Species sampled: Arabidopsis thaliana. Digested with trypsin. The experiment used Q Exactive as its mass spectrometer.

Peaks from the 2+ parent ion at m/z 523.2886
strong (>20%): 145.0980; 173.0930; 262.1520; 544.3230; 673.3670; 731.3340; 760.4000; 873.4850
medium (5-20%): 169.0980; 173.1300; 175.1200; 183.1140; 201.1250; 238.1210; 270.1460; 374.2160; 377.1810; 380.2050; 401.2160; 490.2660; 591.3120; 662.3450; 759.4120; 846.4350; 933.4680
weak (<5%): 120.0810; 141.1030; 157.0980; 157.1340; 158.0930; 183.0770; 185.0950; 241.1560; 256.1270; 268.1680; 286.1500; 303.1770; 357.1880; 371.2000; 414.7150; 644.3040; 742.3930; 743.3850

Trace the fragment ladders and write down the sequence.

The precursor appears at m/z 523.2886 with charge 2+; its neutral mass is 1044.563 Da.

Start at 19.018 (water plus a proton) and follow the y series from the C-terminus:
y1 175.1200: +156.1022 = R
y2 303.1770: +128.0570 = Q
y3 374.2160: +71.0390 = A
y5 544.3230: +170.1070 = a gap, perhaps A + V, or G + L/I
y6 673.3670: +129.0440 = E
y7 760.4000: +87.0330 = S
y8 873.4850: +113.0850 = L/I
End of the y ladder to MH+: 172.08 = a gap, perhaps A + T

These singly charged ions give only part of the sequence: [172.08]LSE[170.1070]AQR. Mass does not tell L from I, so L stands for either.

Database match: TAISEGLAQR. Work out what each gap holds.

Gap 172.08 -> TA (172.085)
Gap 170.1070 -> GL (170.106)
Total: 1044.556 Da calculated, 1044.563 Da from the precursor.

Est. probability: 0.99
Interpreted peaks:
145.0980 → a2
158.0930 → y1-NH3
173.0930 → b2
173.1300 → IS-CO internal
175.1200 → y1
183.1140 → IS-H2O internal
201.1250 → IS internal
268.1680 → b3-H2O
286.1500 → y2-NH3
303.1770 → y2
357.1880 → y3-NH3
374.2160 → y3
544.3230 → y5
673.3670 → y6
742.3930 → y7-H2O
760.4000 → y7
873.4850 → y8